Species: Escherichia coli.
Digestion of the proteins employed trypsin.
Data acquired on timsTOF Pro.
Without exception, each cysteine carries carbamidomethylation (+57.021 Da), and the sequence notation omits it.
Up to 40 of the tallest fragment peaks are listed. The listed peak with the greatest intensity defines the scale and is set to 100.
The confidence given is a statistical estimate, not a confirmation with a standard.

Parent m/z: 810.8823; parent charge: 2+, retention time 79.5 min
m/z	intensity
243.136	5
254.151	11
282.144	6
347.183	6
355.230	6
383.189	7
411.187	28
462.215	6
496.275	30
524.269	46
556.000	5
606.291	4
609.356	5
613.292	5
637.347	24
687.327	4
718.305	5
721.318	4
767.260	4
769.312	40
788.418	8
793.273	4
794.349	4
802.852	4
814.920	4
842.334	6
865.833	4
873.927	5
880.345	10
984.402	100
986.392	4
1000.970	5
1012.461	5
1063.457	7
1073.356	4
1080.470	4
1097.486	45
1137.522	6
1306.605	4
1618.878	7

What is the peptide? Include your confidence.
(pyro)-QGLEIISQCFDEAK [0.99]

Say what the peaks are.
- 984.402: y_8+
- 524.269: b_5+
- 1097.486: y_9+
- 769.312: y_6+
- 496.275: a_5+
- 411.187: b_4+
- 637.347: b_6+
- 254.151: a_3+
- 880.345: y_7-NH3+
- 383.189: a_4+
- 462.215: y_4+
- 282.144: b_3+
- 347.183: y_3+
- 609.356: a_6+
- 1012.461: b_9+
- 1080.470: y_9-NH3+

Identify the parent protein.
4-aminobutyrate aminotransferase GabT (gabT, P22256), residues 412 to 425.

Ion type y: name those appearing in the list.
y3, y4, y6, y8 and y9.